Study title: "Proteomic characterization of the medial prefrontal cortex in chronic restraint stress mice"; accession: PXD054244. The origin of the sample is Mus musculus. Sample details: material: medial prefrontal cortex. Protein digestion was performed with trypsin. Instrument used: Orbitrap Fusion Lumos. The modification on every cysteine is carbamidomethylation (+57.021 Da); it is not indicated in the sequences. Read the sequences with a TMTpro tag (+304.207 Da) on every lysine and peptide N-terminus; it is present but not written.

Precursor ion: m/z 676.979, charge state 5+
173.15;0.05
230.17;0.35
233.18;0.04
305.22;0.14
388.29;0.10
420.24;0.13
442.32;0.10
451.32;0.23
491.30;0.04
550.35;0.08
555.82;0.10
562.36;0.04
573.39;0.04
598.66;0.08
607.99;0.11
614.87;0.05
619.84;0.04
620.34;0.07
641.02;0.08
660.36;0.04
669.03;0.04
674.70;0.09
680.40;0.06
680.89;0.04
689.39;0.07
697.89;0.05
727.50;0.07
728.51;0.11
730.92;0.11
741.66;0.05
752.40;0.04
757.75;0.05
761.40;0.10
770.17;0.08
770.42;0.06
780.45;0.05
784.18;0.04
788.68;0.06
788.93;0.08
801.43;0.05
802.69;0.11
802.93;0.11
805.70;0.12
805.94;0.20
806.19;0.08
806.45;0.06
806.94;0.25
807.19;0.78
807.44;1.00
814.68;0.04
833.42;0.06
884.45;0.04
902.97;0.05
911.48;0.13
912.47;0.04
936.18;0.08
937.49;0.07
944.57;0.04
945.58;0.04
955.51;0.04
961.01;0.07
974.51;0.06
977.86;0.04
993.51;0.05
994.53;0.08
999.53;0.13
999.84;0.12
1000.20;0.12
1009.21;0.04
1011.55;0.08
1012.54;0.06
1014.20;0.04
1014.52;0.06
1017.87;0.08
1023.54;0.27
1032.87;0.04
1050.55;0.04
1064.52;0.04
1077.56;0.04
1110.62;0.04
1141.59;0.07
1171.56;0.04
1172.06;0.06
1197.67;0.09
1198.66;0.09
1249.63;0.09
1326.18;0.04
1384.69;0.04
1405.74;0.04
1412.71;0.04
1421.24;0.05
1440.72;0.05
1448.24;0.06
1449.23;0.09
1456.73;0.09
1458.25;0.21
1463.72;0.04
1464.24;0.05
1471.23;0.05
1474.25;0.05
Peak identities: 305.22 (tag ion), 420.24 (b1), 442.32 (y2^2+), 451.32 (y1), 491.30 (b3^2+), 550.35 (y4^2+), 555.82 (b4^2+), 607.99 (b10^3+), 614.87 (y5^2+), 619.84 (b5^2+), 641.02 (b11^3+), 674.70 (b12^3+), 680.40 (y6^2+), 689.39 (b6-NH3^2+), 697.89 (b6^2+), 730.92 (y7^2+), 757.75 (y14^3+), 761.40 (b14^3+), 780.45 (y8^2+), 833.42 (b16^3+), 902.97 (b10-NH3^2+), 911.48 (b10^2+), 961.01 (b11^2+), 1011.55 (b12^2+), 1110.62 (b4), 1141.59 (b14^2+), 1249.63 (b16^2+)
Proposed peptide: DKEEQRPSNEVTMETDKK
Certainty: 99%
Modified residues: only the fixed ones
Share of listed intensity explained: 24%
Bond coverage: 12 of 17
Organism: Mus musculus
Order not shown by the fragments: K2-E3, P7-E10, T15-D16